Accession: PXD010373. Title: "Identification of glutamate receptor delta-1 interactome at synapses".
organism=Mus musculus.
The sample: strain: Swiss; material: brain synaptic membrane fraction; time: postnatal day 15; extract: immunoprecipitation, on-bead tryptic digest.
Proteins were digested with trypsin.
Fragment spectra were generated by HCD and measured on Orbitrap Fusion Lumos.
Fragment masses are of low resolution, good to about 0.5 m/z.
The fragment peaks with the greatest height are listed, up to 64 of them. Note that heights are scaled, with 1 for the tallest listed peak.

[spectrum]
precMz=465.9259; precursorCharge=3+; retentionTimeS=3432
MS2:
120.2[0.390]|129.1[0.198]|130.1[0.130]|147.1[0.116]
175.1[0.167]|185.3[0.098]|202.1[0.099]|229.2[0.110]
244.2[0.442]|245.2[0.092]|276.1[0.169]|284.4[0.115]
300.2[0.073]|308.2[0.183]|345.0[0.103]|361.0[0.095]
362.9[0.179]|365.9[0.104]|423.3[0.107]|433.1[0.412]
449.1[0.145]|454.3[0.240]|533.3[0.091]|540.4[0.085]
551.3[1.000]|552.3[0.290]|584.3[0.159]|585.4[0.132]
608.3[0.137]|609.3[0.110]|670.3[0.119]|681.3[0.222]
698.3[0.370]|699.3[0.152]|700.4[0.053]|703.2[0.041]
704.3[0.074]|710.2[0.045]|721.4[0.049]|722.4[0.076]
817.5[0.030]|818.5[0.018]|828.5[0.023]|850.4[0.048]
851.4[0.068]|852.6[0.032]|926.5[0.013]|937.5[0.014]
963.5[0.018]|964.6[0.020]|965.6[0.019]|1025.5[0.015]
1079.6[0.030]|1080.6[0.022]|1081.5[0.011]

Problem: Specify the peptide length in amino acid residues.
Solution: Residue count: 12.

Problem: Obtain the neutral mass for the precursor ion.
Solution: Result 1394.756 Da; calc: (m/z − 1.00728) × 3.

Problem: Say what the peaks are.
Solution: y_1 at 147.1 | y_2 at 244.2 | y_4 at 454.3 | y_5 at 551.3 | y_5++ at 276.1 | y_8 at 926.5 | y_9 at 1025.5 | b_5 at 584.3 | b_7++ at 423.3 | y_1-H2O at 129.1 | y_5-H2O at 533.3 | b_7-NH3 at 828.5 | a_7 at 817.5 | b_6 or y_6 at 698.3 | immonium F at 120.2 | y_5 M+1 at 552.3

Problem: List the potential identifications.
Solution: (+42.01)-AEKVNNFPPLPK
Confidence: almost certain, 99%

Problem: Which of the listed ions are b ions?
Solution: b5 and b7.

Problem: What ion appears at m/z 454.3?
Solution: The ion y_4 accounts for m/z 454.3: the last 4 residues (PLPK), charge 1+.

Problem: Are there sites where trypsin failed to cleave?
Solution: 1, after K3.